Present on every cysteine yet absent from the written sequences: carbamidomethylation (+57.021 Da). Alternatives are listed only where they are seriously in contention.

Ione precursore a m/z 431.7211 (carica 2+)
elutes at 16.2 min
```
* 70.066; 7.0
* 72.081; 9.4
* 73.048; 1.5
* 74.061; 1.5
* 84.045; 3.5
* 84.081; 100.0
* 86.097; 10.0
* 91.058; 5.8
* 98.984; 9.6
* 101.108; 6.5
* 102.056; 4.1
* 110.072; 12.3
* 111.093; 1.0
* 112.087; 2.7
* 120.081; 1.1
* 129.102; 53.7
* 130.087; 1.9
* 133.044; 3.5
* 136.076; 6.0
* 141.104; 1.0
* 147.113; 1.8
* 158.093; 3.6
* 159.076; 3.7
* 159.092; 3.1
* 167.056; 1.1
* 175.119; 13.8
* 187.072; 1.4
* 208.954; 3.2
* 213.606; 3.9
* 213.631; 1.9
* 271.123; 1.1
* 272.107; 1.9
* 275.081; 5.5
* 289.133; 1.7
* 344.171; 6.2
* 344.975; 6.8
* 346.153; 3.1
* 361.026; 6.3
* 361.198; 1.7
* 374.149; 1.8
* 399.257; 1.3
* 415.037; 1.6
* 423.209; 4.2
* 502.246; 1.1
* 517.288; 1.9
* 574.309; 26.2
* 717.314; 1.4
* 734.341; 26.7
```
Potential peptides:
#1 KCGGVWR, probability 99%
Modified residues: only the fixed ones; Molecular formula: C37H59N13O9S; Calculated monoisotopic mass: 861.4279 Da; Precursor error: -0.3 ppm; Explained intensity: 60%; Backbone bonds with an ion: 5 of 6; Order taken from the database: G4-V5
Fragment assignments: y1 at 175.119 | y2 at 361.198 | y4 at 517.288 | y5 at 574.309 | y6 at 734.341 | b2 at 289.133 | b3 at 346.153 | b5 at 502.246 | y1-NH3 at 158.093 | y2-NH3 at 344.171 | y6-NH3 at 717.314 | b2-H2O at 271.123 | b2-NH3 at 272.107 | a1 at 101.108 | prec-NH3++ at 423.209 | internal CGG at 275.081 | internal CGGV at 374.149 | immonium V at 72.081 | immonium K-NH3 at 84.081 | immonium R-NH3 at 112.087 | immonium C(cam) at 133.044 | immonium W at 159.092

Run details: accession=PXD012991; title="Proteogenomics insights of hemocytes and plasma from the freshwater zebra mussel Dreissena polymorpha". Taxonomy: Dreissena polymorpha. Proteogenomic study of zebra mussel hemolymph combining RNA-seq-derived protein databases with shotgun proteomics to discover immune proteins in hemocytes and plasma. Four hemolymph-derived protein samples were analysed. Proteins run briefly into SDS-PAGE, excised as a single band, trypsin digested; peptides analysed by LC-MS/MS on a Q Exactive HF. The peptides come from proteins digested with trypsin.